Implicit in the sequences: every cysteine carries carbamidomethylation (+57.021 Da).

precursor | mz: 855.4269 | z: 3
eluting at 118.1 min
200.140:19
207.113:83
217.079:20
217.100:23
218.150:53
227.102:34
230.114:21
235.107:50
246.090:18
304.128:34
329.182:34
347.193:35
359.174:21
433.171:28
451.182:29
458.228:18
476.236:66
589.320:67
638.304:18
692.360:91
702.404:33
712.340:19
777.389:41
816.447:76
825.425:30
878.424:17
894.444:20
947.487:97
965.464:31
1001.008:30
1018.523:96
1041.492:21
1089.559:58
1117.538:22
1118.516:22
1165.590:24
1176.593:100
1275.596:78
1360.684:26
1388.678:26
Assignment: FSSEIGRPENTGLSAAMNLLEEAK - almost certain
Mods: none | Molecular formula: C109H178N30O39S | Monoisotopic mass: 2563.2588 Da | Error: +0.0 ppm | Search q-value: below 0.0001 | Measured neutral mass: 2563.259 Da | Order not shown by the fragments: F1-S2, S3-E4, G6-R7, P8-G12, A23-K24
Matched peaks:
m/z 200.140: y2-H2O
m/z 207.113: a2
m/z 217.100: b2-H2O
m/z 218.150: y2
m/z 227.102: internal PE
m/z 230.114: internal SAA
m/z 235.107: b2
m/z 246.090: internal MN
m/z 304.128: b3-H2O
m/z 329.182: y3-H2O
m/z 347.193: y3
m/z 359.174: internal MNL
m/z 433.171: b4-H2O
m/z 451.182: b4
m/z 458.228: y4-H2O
m/z 476.236: y4
m/z 589.320: y5
m/z 638.304: b12++
m/z 702.404: y6
m/z 777.389: b7
m/z 816.447: y7
m/z 894.444: y17++
m/z 947.487: y8
m/z 1001.008: y19++
m/z 1018.523: y9
m/z 1089.559: y10
m/z 1165.590: y22++
m/z 1176.593: y11
m/z 1275.596: b12
m/z 1360.684: a13
m/z 1388.678: b13

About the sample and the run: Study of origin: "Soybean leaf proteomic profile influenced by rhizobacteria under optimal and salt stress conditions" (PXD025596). Organism(s): Glycine max. Sample conditions: material: leaf; setting: growth chamber, vermiculite; time: 28 days after planting. The proteins underwent trypsin digestion. The spectra were recorded on Q Exactive HF.